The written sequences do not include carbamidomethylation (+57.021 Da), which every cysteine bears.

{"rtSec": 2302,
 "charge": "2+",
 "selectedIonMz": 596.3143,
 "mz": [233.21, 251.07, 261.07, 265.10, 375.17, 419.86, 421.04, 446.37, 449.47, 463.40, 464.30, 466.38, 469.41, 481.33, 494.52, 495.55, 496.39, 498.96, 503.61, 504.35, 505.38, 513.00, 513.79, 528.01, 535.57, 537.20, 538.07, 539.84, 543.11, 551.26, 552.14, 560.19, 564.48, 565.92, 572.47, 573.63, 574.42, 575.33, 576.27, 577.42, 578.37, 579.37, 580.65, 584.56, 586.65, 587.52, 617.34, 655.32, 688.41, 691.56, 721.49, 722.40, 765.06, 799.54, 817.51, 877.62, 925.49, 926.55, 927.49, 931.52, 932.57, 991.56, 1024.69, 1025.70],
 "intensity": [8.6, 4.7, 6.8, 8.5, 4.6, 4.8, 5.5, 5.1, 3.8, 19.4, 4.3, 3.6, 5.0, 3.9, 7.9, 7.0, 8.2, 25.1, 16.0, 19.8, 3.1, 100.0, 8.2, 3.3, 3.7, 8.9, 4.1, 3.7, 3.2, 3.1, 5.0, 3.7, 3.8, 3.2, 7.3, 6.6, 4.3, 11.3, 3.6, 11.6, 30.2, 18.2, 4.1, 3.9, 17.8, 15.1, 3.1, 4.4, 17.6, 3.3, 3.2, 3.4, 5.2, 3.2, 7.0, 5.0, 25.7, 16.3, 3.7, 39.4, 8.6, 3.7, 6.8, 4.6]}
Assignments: 233.21 [a2]; 446.37 [y4]; 466.38 [y8++]; 504.35 [b4]; 505.38 [b4 13C]; 539.84 [y9++]; 575.33 [y5]; 576.27 [y5 13C]; 617.34 [b5]; 688.41 [y6]; 931.52 [y8]; 932.57 [y8 13C]
ID: LFNEIEAEVK - 0.99
Modifications: none | Molecular formula: C54H86N12O18 | Calculated monoisotopic mass: 1190.6183 Da | Error: -3.6 ppm | Explained intensity: 20% | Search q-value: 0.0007 | Taxon: Bacillus subtilis | Measured neutral mass: 1190.614 Da

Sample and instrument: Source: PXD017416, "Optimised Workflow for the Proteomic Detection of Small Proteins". The material is from Bacillus subtilis subsp. subtilis str. 168. Digestion: trypsin. The data were collected using CID fragmentation. Fragment tolerance: 0.5 m/z.